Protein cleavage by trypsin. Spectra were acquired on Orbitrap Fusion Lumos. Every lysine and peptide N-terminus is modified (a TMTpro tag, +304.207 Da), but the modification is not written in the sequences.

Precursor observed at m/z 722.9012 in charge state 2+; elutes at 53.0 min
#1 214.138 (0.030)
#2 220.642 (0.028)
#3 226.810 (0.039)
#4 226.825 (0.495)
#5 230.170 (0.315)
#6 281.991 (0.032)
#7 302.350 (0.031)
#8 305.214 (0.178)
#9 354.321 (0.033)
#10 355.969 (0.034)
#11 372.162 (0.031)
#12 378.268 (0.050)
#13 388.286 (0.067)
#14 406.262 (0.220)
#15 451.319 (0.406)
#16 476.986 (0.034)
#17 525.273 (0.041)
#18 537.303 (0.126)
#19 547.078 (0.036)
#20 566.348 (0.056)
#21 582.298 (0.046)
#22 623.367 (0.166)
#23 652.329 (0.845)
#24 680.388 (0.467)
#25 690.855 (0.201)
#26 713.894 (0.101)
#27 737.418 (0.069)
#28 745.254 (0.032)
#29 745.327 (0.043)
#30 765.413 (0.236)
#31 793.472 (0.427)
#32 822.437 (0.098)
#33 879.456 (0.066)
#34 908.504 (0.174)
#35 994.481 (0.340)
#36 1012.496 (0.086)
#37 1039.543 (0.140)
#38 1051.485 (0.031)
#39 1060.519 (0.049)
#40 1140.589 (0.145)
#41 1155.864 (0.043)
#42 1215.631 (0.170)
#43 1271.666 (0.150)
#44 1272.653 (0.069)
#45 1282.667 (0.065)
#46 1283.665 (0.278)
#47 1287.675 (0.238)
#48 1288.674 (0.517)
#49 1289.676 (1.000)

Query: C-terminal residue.
That is lysine (K).

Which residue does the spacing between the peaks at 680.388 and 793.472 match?
Here the gap is 113.084, a match for leucine or isoleucine (L/I) with its residue mass of 113.084.

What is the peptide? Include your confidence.
TMDIGGDK
Chance of being right: 99%

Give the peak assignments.
305.21 whole tag
378.27 a1
406.26 b1
451.32 y1
537.30 b2
566.35 y2
623.37 y3
652.33 b3
680.39 y4
713.89 precursor-H2O^2
737.42 a4
765.41 b4
793.47 y5
822.44 b5
879.46 b6
908.50 y6
994.48 b7
1039.54 y7

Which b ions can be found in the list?
b1, b2, b3, b4, b5, b6 and b7.

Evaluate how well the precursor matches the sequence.
The theoretical value, m/z 722.9017, yields a relative error of -0.7 ppm.

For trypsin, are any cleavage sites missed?
Missed cleavages: none.

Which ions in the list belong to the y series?
y1, y2, y3, y4, y5, y6 and y7.